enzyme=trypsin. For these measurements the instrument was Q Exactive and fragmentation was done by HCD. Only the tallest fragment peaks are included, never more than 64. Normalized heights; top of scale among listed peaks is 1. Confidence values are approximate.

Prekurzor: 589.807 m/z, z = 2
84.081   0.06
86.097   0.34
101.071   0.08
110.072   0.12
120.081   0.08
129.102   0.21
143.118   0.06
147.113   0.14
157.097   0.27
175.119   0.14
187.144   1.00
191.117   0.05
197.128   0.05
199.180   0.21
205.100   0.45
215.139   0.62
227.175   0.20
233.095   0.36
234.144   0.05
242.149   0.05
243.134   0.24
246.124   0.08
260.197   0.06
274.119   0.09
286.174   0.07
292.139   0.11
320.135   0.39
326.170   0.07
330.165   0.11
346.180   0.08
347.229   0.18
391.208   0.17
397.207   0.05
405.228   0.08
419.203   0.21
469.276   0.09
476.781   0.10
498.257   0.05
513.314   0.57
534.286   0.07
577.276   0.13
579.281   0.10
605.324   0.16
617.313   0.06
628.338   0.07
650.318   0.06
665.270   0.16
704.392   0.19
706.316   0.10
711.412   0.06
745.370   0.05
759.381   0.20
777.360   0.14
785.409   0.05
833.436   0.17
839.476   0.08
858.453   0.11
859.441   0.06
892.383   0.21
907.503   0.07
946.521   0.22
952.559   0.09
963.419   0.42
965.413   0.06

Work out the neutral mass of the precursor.
The neutral mass is 1177.599 Da, from (m/z − 1.00728) × 2.

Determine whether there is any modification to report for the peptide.
Negative.

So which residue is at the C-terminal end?
K (lysine).

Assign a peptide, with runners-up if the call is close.
* TMLEVATNATK (confidence 0.99)

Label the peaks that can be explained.
mz,ion
147.113,y1
534.286,y5
605.324,y6
704.392,y7
833.436,y8
946.521,y9
233.095,b2
346.180,b3
129.102,y1-H2O
205.100,a2
84.081,K-NH3 immonium
86.097,L/I immonium
Likely co-fragmented peptide: LLLQVQHISK (2+), giving b2 227.175, y2 234.144, y3 347.229, y6 711.412, y7 839.476, y8 952.559